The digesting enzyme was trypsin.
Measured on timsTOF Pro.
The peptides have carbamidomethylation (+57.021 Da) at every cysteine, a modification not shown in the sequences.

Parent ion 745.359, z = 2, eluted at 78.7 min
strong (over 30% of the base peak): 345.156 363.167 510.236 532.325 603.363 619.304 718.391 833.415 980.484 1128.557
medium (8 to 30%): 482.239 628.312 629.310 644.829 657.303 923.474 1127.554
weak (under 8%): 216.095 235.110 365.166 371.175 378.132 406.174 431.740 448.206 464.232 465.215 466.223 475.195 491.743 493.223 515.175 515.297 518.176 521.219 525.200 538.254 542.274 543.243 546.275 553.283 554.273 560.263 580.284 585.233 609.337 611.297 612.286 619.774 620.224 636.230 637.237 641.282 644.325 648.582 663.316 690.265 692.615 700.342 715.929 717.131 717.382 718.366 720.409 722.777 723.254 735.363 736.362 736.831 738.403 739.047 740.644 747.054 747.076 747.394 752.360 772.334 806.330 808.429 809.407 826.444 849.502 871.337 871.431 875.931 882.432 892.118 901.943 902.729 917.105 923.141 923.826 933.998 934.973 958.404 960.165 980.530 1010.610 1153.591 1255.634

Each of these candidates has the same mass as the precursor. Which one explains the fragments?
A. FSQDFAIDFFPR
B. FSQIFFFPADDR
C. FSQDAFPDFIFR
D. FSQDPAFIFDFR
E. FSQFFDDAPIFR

Option E, FSQFFDDAPIFR. b and y ions that find a matching peak: 5 for A, 5 for B, 5 for C, 5 for D and 13 for E.

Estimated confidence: near certain
Peak identities: y8 = 980.484 | y7 = 833.415 | y4 = 532.325 | y5 = 603.363 | y10-H2O^2+ = 619.304 | y6 = 718.391 | b3 = 363.167 | b3-H2O = 345.156 | b4 = 510.236 | y9 = 1127.554 | y8-NH3^2+ = 482.239 | a5 = 629.310 | y10^2+ = 628.312 | b5 = 657.303 | b6 = 772.334 | y11-NH3^2+ = 663.316 | parent-H2O^2+ = 736.362 | int. FDD = 378.132 | y4-NH3 = 515.297 | b2 = 235.110 | int. FFDD = 525.200 | b8 = 958.404